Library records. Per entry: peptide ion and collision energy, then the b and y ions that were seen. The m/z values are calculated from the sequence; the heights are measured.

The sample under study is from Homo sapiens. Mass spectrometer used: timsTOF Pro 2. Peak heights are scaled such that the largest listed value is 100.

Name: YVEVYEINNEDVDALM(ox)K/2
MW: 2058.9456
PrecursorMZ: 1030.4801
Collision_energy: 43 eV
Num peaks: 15
263.139 14 b2
392.182 100 b3
407.232 67 y3
491.250 92 b4
593.296 55 y5
654.313 47 b5
692.365 27 y6
783.356 42 b6
807.392 31 y7
896.440 52 b7
1050.477 12 y9
1124.526 20 b9
1164.520 32 y10
1277.604 45 y11
1569.710 42 y13

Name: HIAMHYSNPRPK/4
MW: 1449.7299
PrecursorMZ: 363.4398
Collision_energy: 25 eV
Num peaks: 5
322.187 52 b3
453.228 100 b4
499.762 85 y8++
611.362 40 y5
861.458 61 y7

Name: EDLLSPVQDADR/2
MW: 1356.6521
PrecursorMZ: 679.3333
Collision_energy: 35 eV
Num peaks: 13
245.077 81 b2
358.161 90 b3
361.183 54 y3
471.245 41 b4
476.210 100 y4
558.277 32 b5
604.269 50 y5
703.337 31 y6
754.398 28 b7
800.390 77 y7
887.422 93 y8
1000.506 48 y9
1113.590 47 y10

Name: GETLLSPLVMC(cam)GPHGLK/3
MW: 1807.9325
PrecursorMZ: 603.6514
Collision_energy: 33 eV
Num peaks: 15
288.119 58 b3
317.218 50 y3
384.695 41 y7++
401.203 32 b4
454.277 40 y4
514.287 61 b5
551.330 71 y5
601.319 41 b6
604.818 53 y11++
608.352 45 y6
648.334 100 y12++
768.382 44 y7
899.423 9 y8
998.491 58 y9
1208.628 26 y11

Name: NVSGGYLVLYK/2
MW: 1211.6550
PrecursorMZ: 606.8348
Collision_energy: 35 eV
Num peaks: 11
301.151 48 b3
310.176 56 y2
415.194 68 b5
423.260 100 y3
522.329 42 y4
635.413 34 y5
691.341 19 b7
798.476 43 y6
855.497 89 y7
912.519 40 y8
999.551 97 y9

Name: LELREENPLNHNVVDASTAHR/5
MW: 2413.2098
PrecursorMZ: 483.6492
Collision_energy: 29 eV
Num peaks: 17
242.635 18 y4++
312.178 33 y2
383.215 42 y3
484.263 66 y4
535.273 25 y10++
571.295 100 y5
642.332 24 y6
660.824 39 y12++
730.368 26 b12++
757.359 31 y7
770.404 33 b6
856.427 32 y8
884.447 26 b7
951.956 41 y17++
955.496 26 y9
981.500 40 b8
1069.538 30 y10

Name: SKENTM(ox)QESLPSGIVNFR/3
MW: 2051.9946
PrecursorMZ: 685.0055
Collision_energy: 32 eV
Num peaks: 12
445.248 100 y8++
482.706 43 b8++
535.299 6 y4
582.764 47 b10++
648.383 28 y5
705.404 26 y6
707.303 47 b6
792.436 43 y7
835.361 15 b7
889.489 27 y8
1051.436 31 b9
1164.520 23 b10

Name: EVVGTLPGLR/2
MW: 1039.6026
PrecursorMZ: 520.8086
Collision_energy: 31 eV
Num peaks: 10
288.203 71 y2
328.187 67 b3
345.224 87 y3
385.208 81 b4
442.277 100 y4
555.361 37 y5
656.409 53 y6
696.393 51 b7
713.430 92 y7
812.499 67 y8

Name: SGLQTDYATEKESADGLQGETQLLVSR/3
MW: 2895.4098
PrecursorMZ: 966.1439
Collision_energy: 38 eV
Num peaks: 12
258.145 70 b3
386.203 56 b4
565.812 100 y10++
587.388 70 y5
602.278 47 b6
827.366 96 b16++
945.536 24 y8
1002.558 74 y9
1066.545 79 y20++
1130.616 44 y10
1205.590 71 y22++
1318.140 83 b25++